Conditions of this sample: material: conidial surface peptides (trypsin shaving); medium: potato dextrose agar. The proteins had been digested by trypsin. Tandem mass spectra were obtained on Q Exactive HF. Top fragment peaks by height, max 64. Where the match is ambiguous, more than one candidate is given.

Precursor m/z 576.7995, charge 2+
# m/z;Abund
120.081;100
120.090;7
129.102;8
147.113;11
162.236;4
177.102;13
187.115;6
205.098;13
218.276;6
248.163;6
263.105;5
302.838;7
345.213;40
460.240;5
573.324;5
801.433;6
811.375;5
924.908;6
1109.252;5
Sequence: FGFDLLDPTK
Assignment confidence: 99%
Monoisotopic mass: 1151.5863 Da
Explained intensity: 82%
Cleavages seen: 7 of 9
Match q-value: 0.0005
Neutral mass: 1151.584 Da
Stretches of unproven order: F1-G2, D4-L5
Peak labels:
y1: 147.113
y2: 248.163
y3: 345.213
y4: 460.240
y5: 573.324
y7: 801.433
b2: 205.098
y1-H2O: 129.102
a2: 177.102
internal-FD: 263.105
Imm-F: 120.081